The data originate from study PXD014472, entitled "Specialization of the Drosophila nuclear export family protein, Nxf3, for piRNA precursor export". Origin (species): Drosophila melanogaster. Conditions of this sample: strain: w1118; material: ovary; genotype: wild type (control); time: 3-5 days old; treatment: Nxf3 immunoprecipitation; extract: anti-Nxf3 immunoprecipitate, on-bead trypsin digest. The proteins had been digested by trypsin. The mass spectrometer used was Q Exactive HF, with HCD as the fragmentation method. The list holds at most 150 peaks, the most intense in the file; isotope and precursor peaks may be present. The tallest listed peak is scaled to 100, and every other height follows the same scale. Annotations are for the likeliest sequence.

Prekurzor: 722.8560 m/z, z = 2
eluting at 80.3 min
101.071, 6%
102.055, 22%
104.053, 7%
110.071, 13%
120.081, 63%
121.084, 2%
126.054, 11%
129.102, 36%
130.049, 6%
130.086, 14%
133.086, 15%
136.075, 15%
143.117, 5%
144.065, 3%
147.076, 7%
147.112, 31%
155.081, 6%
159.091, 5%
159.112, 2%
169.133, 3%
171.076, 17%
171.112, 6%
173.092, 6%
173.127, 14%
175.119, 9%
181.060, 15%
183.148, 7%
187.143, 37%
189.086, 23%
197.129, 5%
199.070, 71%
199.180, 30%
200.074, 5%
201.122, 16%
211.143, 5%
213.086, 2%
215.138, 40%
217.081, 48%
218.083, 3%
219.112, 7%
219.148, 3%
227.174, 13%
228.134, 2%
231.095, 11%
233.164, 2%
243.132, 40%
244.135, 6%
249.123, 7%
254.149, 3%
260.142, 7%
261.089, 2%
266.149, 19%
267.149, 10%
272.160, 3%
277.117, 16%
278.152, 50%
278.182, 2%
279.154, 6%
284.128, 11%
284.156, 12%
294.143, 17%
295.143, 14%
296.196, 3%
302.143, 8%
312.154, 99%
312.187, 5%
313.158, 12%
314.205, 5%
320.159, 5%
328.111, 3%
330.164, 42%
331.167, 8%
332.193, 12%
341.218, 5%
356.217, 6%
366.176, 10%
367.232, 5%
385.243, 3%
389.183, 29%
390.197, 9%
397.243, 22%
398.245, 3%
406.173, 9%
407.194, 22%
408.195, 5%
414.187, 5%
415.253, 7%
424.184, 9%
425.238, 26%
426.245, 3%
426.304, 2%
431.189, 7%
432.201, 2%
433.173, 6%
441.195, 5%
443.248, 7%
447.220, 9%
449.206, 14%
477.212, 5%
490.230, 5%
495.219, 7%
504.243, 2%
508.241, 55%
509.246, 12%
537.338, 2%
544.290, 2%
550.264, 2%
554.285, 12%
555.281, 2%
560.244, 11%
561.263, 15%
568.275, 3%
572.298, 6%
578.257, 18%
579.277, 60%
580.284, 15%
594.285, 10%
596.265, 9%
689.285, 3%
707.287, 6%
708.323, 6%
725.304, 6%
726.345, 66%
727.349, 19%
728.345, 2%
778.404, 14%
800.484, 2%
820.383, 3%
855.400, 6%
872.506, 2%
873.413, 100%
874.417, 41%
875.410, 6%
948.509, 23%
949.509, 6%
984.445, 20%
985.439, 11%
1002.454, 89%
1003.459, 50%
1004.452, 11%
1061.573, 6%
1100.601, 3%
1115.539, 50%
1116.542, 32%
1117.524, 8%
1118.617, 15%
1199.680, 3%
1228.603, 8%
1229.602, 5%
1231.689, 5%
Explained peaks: 147.112 [y1+ +K], 278.152 [y2+ +M], 407.194 [y3+ +E], 508.241 [y4+ +T], 579.277 [y5+ +A], 726.345 [y6+ +F], 873.413 [y7+ +F], 1002.454 [y8+ +E], 1115.539 [y9+ +L], 217.081 [b2+ +ES], 330.164 [b3+ +L], 443.248 [b4+ +L], 129.102 [y1-H2O+], 130.086 [y1-NH3+], 260.142 [y2-H2O+], 389.183 [y3-H2O+], 490.230 [y4-H2O+], 561.263 [y5-H2O+], 855.400 [y7-H2O+], 984.445 [y8-H2O+], 199.070 [b2-H2O+], 312.154 [b3-H2O+], 425.238 [b4-H2O+], 554.285 [b5-H2O+], 102.055 [a1+], 189.086 [a2+], 415.253 [a4+], 155.081 [internal-AT-H2O], 173.092 [internal-AT], 173.127 [internal-SL-CO], 199.180 [internal-LL-CO], 201.122 [internal-SL], 213.086 [internal-TE-H2O], 215.138 [internal-LE-CO], 219.112 [internal-FA], 227.174 [internal-LL], 231.095 [internal-TE], 243.132 [internal-LE], 249.123 [internal-EF-CO], 261.089 [internal-EM], 267.149 [internal-FF-CO], 277.117 [internal-EF], 295.143 [internal-FF], 296.196 [internal-SLL-H2O], 314.205 [internal-SLL], 320.159 [internal-FAT], 356.217 [internal-LLE], 406.173 [internal-EFF-H2O], 424.184 [internal-EFF], 433.173 [internal-ATEM], 495.219 [internal-EFFA], 104.053 [immonium M], 120.081 [immonium F], 121.084 [immonium F M+1], 200.074 [b2-H2O+ M+1], 218.083 [b2+ M+1], 244.135 [internal-LE M+1], 279.154 [y2+ M+1], 313.158 [b3-H2O+ M+1], 331.167 [b3+ M+1], 408.195 [y3+ M+1], 426.245 [b4-H2O+ M+1], 509.246 [y4+ M+1], 580.284 [y5+ M+1], 727.349 [y6+ M+1], 874.417 [y7+ M+1], 1003.459 [y8+ M+1], 1116.542 [y9+ M+1]
Plausible peptides: {"ESLLEFFATEMK": "secure"}
PTMs: none
Formula: C66H101N13O21S
Precursor error: +1.3 ppm
Cleavages seen: 10 of 11
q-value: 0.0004
From protein: Isoleucine--tRNA ligase, cytoplasmic (IleRS, Q8MSW0)
Residues: 717-728
Protein's organism: Drosophila melanogaster
Observed mass: 1443.697 Da